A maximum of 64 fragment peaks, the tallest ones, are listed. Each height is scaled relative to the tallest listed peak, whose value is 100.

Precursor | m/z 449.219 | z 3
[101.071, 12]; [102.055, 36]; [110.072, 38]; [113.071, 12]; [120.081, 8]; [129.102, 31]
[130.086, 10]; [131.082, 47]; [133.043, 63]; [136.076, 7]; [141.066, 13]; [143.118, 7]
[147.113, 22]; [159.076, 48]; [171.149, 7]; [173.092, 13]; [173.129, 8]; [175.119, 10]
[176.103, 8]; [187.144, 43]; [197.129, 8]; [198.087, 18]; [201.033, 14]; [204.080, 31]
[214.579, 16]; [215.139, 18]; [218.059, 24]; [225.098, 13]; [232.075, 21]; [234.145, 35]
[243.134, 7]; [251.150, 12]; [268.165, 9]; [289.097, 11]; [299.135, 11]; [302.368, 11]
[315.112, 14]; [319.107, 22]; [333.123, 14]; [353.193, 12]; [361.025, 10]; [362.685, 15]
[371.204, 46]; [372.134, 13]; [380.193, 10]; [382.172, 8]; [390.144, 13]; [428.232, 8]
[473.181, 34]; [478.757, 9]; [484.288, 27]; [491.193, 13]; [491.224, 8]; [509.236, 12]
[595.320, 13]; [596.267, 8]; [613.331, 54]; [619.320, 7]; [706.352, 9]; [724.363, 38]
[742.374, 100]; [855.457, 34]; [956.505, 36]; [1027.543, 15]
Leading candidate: TGC[Carbamidomethyl]ATIEELHSK - 99%
Bonds covered: 10 of 11
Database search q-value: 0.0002
From protein: Inosine-5'-monophosphate dehydrogenase (guaB, A0A2S6EYA9)
Location: 447-458
Protein's organism: Legionella pneumophila
Observed mass: 1344.635 Da
Stretches of unproven order: T1-G2
Peaks accounted for: {"102.055": "imm E", "110.072": "imm H", "129.102": "y1-H2O", "130.086": "y1-NH3", "131.082": "a2", "133.043": "imm C(cam)", "141.066": "b2-H2O", "147.113": "y1", "159.076": "b2", "173.092": "internal-AT", "187.144": "internal-TI-CO", "197.129": "internal-TI-H2O", "204.080": "internal-C[Carbamidomethyl]A-CO", "215.139": "internal-TI", "218.059": "internal-GC[Carbamidomethyl]", "225.098": "internal-HS", "232.075": "internal-C[Carbamidomethyl]A", "234.145": "y2", "243.134": "internal-IE", "251.150": "internal-LH", "289.097": "internal-GC[Carbamidomethyl]A", "315.112": "internal-C[Carbamidomethyl]AT-H2O", "319.107": "b3", "333.123": "internal-C[Carbamidomethyl]AT", "353.193": "y3-H2O", "362.685": "y6-H2O++", "371.204": "y3", "372.134": "b4-H2O", "380.193": "internal-ELH", "390.144": "b4", "428.232": "y7++", "473.181": "b5-H2O", "478.757": "y8++", "484.288": "y4", "491.193": "b5", "509.236": "internal-EELH", "595.320": "y5-H2O", "613.331": "y5", "724.363": "y6-H2O", "742.374": "y6", "855.457": "y7", "956.505": "y8", "1027.543": "y9"}

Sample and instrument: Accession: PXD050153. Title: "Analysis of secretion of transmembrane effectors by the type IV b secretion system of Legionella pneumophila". organism=Legionella pneumophila. The proteins underwent trypsin digestion. The peptide ions were fragmented by HCD; the mass spectrometer was Q Exactive.